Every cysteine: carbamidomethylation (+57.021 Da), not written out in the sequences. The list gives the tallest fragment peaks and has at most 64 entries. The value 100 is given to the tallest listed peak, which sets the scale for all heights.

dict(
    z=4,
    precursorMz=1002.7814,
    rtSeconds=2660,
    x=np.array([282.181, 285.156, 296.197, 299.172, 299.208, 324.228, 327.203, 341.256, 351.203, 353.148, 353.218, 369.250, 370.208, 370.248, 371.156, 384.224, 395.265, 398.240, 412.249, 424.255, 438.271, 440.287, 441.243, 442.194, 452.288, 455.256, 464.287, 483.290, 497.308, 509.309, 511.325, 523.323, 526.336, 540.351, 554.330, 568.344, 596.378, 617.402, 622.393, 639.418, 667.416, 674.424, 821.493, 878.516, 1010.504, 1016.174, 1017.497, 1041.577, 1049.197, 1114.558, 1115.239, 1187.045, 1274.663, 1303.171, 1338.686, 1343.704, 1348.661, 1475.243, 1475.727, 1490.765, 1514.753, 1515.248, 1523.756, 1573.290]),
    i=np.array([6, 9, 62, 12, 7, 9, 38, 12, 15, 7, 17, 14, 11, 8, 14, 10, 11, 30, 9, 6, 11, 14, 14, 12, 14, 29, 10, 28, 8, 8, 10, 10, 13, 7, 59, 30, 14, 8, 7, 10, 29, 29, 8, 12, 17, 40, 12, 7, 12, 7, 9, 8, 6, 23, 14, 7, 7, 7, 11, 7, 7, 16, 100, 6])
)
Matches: none found

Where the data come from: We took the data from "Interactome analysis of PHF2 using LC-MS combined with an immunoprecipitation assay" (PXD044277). The sample was prepared from Homo sapiens. Proteins were digested with trypsin. Instrument: Q Exactive (fragmentation by HCD).